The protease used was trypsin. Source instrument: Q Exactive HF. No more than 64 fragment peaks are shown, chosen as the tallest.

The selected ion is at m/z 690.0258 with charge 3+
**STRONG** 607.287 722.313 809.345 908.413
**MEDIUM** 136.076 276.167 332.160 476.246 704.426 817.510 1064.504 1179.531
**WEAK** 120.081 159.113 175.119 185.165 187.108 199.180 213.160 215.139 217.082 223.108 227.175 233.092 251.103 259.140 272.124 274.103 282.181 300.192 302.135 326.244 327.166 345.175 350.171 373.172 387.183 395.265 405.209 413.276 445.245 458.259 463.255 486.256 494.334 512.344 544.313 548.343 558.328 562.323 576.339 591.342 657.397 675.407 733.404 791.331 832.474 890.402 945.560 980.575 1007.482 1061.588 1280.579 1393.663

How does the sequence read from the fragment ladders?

Taking the precursor at m/z 690.0258 with its charge of 3+, we get a neutral mass of 2067.056 Da.

y series, C-terminal end first, starting from the mass of water plus a proton (19.018):
y1 175.119: +156.101 = R
y2 276.167: +101.048 = T
y3 405.209: +129.042 = E
y4 476.246: +71.037 = A
y5 607.287: +131.041 = M
y6 722.313: +115.026 = D
y7 809.345: +87.032 = S
y8 908.413: +99.068 = V
y9 1007.482: +99.069 = V
y10 1064.504: +57.022 = G
y11 1179.531: +115.027 = D
y12 1280.579: +101.048 = T
y13 1393.663: +113.084 = L/I
Remaining mass between the last y ion and MH+: 674.40 = a gap, left open

b series, read from the N-terminus, starting from a proton (1.007):
b2 251.103: +250.096 = a gap consistent with S + Y
b3 350.171: +99.068 = V
b4 463.255: +113.084 = L/I
b5 576.339: +113.084 = L/I
b6 675.407: +99.068 = V
b? 1061.588: +386.181 = a gap, left open

Result: [250.096 Da]VLLVLTDGVVSDMAETR, incomplete where a mass is shown. Each L may be isoleucine.

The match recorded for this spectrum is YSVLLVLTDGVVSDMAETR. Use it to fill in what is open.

Gap 250.096 -> YS (250.095)
Calculated mass 2067.056 Da; observed 2067.056 Da.

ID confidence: confident, 99%
Annotated peaks: imm(Y) 136.076, SV-CO internal 159.113, y1 175.119, VL-CO internal 185.165, SV internal 187.108, LL-CO internal 199.180, VL internal 213.160, LT internal 215.139, TD internal 217.082, a2 223.108, LL internal 227.175, b2-H2O 233.092, b2 251.103, y2-NH3 259.140, DGV internal 272.124, TDG internal 274.103, y2 276.167, SVL-H2O internal 282.181, SVL internal 300.192, VSD internal 302.135, VLL internal 326.244, b3-H2O 332.160, b3 350.171, TDGV internal 373.172, y3 405.209, SVLL internal 413.276, b4-H2O 445.245, b4 463.255, y4 476.246, a5 548.343, b5-H2O 558.328, b5 576.339, y5 607.287, b6-H2O 657.397, b6 675.407, y6 722.313, y7-H2O 791.331, y7 809.345, y8-H2O 890.402, y8 908.413, y9 1007.482, b10 1061.588, y10 1064.504, y11 1179.531, y12 1280.579, y13 1393.663